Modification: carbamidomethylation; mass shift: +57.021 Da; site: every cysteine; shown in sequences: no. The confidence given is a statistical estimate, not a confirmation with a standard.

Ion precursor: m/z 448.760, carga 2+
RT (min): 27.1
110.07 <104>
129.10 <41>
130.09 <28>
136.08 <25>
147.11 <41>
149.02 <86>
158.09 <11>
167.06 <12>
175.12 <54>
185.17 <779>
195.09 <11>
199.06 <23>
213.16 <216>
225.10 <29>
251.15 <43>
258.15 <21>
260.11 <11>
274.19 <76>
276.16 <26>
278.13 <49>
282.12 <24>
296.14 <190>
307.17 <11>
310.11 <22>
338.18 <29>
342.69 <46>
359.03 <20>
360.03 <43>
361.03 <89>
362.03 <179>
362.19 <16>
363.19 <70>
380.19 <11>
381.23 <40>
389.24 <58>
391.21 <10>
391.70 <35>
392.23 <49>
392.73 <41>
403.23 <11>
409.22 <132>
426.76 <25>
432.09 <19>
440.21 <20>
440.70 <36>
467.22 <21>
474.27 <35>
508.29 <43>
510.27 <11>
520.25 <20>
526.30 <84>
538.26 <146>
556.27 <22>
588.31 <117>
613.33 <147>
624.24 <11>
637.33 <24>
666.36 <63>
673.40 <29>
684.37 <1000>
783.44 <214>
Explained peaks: y1 147.11; y2 276.16; y3 389.24; y4 526.30; y5 613.33; y5^2 307.17; y6 684.37; y6^2 342.69; y7 783.44; b2 213.16; b5 508.29; y1-H2O 129.10; y1-NH3 130.09; y2-H2O 258.15; y6-H2O 666.36; a2 185.17; int. SH 225.10; int. HL 251.15; int. ASH-H2O 278.13; int. ASH 296.14; int. SHL 338.18; int. HLE-H2O 362.19; int. HLE 380.19; int. ASHL 409.22; int. SHLE 467.22; imm(H) 110.07
Sequences that fit:
* LVASHLEK [strong]
Molecular formula: C40H69N11O12 | Calculated monoisotopic mass: 895.5127 Da | Protein: Dynactin subunit 2 (DCTN2, Q13561) | Position in protein: 149-156 | Taxon: Homo sapiens | Residues the ladder does not order: none

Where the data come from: Sample organism: Homo sapiens. Fragmentation | HCD.